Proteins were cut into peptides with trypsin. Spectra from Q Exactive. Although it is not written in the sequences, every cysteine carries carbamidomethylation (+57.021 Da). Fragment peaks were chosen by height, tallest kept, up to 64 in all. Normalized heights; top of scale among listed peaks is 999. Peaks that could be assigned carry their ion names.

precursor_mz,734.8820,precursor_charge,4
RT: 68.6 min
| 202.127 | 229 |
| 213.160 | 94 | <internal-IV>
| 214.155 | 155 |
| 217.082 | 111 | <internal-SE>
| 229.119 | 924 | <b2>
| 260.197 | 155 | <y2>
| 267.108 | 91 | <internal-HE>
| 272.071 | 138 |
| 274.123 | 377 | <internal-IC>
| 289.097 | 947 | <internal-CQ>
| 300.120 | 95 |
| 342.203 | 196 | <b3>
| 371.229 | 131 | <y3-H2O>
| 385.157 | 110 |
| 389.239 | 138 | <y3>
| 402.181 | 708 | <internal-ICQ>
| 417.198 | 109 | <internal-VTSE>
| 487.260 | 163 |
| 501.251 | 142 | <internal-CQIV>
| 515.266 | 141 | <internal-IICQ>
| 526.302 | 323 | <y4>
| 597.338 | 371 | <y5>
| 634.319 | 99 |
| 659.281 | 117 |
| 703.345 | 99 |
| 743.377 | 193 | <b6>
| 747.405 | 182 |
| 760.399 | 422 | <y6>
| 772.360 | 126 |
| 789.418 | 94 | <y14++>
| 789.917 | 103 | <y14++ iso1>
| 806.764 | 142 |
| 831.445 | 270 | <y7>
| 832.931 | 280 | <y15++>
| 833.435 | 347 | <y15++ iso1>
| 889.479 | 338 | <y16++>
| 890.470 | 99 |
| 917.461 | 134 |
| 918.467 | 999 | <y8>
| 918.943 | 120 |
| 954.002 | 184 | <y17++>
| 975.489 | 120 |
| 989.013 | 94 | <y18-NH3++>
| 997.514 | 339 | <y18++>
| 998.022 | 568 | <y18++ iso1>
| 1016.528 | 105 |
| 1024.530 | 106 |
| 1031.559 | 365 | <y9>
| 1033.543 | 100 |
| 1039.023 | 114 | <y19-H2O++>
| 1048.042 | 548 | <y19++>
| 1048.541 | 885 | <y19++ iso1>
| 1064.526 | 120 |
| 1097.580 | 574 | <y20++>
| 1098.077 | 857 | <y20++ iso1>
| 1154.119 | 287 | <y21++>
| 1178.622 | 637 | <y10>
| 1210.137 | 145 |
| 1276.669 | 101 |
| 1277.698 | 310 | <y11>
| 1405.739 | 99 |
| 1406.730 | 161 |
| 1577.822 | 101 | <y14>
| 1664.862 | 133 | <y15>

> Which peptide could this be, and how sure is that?
DIICQIVTSEISGDKVFISAYAHELK
Reliability: firm

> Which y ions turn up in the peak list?
y2, y3, y4, y5, y6, y7, y8, y9, y10, y11, y14, y15, y16, y17, y18, y19, y20 and y21.

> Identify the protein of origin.
Large ribosomal subunit protein uL18 C-terminal eukaryotes domain-containing protein (FUG_LOCUS178998, A0A2H3GVD0, Gibberella zeae), residues 58 to 83.

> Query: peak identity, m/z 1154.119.
The signal at m/z 1154.119 is annotated y21++: the last 21 residues (IVTSEISGDKVFISAYAHELK), charge 2+.

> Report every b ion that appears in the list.
b2, b3 and b6.